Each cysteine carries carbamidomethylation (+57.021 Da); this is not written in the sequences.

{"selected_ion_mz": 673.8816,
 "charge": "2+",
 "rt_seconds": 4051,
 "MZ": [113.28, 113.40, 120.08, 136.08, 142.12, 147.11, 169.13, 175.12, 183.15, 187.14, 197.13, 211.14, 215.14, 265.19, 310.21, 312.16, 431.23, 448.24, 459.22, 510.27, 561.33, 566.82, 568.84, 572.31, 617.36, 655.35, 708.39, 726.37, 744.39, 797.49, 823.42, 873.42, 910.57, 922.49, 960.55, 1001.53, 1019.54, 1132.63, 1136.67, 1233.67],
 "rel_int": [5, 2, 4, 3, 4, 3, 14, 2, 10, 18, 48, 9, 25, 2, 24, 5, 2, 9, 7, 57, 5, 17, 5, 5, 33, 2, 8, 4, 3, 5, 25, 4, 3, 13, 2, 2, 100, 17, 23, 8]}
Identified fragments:
  147.11 y1 +K
  448.24 y4 +TAE
  561.33 y5 +I
  708.39 y6 +F
  823.42 y7 +D
  922.49 y8 +V
  1019.54 y9 +P
  510.27 y9^2
  1132.63 y10 +L
  566.82 y10^2
  1233.67 y11 +T
  215.14 b2 +IT
  1001.53 y9-H2O
  197.13 b2-H2O
  310.21 b3-H2O
  187.14 a2
  183.15 LP-CO internal
  211.14 LP internal
  312.16 PVD internal
  459.22 PVDF internal
  572.31 PVDFI internal
  120.08 Imm-F
Best match: ITLPVDFITAEK
How sure: 0.99
Explained intensity: 78%; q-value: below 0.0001; Neutral mass: 1345.749 Da; Residues whose order the peaks leave open: T9-E11

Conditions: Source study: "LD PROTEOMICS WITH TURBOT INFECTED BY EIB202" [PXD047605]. The sample was taken from Scophthalmus maximus. Sample details: material: liver lipid droplets; time: 48 hours post-injection; treatment: PBS injection (control). Proteolysis: trypsin. Instrument: Q Exactive HF (fragmentation by HCD).